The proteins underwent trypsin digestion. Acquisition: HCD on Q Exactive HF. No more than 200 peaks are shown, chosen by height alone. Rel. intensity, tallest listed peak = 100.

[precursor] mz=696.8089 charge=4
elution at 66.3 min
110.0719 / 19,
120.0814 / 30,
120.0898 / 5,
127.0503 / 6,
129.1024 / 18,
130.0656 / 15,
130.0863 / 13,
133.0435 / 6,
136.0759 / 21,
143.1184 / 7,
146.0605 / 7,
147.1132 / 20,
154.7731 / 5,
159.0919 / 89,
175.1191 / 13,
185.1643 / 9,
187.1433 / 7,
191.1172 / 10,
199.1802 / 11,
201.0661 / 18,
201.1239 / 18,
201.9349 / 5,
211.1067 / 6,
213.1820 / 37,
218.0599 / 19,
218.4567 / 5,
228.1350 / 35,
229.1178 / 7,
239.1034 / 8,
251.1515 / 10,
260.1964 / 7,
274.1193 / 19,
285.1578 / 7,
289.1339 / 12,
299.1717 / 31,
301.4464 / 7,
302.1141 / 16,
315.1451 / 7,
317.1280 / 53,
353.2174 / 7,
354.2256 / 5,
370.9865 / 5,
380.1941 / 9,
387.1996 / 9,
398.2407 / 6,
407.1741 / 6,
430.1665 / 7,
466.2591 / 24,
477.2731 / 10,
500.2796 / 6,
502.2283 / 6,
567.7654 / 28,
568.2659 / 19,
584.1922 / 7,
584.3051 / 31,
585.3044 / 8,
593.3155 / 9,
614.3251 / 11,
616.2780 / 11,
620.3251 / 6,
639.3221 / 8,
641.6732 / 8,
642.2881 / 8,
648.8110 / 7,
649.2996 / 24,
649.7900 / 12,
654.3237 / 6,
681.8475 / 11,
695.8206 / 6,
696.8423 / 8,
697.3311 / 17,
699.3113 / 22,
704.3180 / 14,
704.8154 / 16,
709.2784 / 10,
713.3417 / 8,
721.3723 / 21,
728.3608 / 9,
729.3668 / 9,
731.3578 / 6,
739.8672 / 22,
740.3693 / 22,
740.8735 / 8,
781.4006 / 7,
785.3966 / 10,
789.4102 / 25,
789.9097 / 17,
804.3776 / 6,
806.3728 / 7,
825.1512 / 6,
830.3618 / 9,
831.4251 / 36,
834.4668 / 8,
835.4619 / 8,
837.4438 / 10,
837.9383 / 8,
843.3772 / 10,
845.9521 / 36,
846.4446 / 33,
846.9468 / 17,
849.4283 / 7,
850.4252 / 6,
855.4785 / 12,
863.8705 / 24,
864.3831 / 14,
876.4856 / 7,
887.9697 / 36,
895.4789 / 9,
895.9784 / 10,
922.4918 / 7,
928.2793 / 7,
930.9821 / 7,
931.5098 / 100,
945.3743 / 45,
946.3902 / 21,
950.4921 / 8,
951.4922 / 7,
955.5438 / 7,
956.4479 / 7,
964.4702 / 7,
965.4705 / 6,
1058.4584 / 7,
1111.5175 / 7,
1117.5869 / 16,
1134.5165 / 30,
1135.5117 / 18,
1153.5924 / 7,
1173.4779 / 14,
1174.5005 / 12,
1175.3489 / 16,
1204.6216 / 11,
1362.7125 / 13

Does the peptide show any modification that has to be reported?
Yes, it carries deamidation on N17.

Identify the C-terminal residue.
The residue is lysine (K).

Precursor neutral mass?
Taking the proton mass 1.00728 off the m/z and then multiplying by 4 gives 2783.206 Da.

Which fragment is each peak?
imm. H 110.0719, imm. F 120.0814, y1-H2O 129.1024, y1-NH3 130.0863, imm. Y 136.0759, y1 147.1132, imm. W 159.0919, b2 251.1515, b3 380.1941, y11++ 567.7654, y11++ 13C 568.2659, y5 584.3051, y5 13C 585.3044, b5 642.2881, y12++ 649.2996, y6-NH3 654.3237, b6 699.3113, y13-H2O++ 704.3180, y13-NH3++ 704.8154, y7 728.3608, y14++ 806.3728, b7 830.3618, y8 843.3772, y15++ 863.8705, b8 945.3743, b9 1058.4584, y11 1134.5165, y11 13C 1135.5117, b10 1173.4779

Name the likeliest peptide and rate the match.
LHEFDGMDIDWQYPGHN[Deamidated]GSPPQDK [near certain]